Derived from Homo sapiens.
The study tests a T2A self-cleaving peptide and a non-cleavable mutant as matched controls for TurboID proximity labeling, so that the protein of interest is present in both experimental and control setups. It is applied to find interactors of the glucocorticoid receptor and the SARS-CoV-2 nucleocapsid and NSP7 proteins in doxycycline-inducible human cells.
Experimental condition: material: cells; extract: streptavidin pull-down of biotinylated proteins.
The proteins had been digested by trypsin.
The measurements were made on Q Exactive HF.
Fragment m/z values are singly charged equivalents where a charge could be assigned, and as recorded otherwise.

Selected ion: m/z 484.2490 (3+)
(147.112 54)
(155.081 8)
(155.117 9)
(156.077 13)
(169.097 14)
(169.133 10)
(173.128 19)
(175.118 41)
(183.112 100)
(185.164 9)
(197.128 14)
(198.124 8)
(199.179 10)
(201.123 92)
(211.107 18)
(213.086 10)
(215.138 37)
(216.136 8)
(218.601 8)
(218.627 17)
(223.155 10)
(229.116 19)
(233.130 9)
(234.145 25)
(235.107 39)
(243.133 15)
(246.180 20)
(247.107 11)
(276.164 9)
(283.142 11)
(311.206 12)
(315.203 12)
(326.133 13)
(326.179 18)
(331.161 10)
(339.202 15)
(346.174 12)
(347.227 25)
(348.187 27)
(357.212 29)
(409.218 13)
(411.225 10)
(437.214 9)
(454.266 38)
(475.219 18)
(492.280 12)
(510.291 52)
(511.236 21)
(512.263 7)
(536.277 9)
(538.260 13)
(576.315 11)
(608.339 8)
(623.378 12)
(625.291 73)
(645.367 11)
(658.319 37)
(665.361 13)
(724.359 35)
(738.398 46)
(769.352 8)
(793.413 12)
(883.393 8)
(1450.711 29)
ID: KLDPPGGQFYNSK
Match probability: 0.99
Elemental formula: C66H99N17O20
Error: -0.0 ppm
Share of listed intensity explained: 23%
Backbone bonds with an ion: 9 of 12
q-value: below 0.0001
Neutral mass: 1449.725 Da
Identified fragments: 147.112 [y1], 216.136 [y2-H2O], 234.145 [y2], 276.164 [b5^2+], 331.161 [y3-NH3], 339.202 [b3-H2O], 348.187 [y3], 357.212 [b3], 437.214 [int(PPGGQ)], 454.266 [b4], 608.339 [b6], 658.319 [y5], 665.361 [b7], 769.352 [y6-NH3], 793.413 [b8], 883.393 [y8-NH3]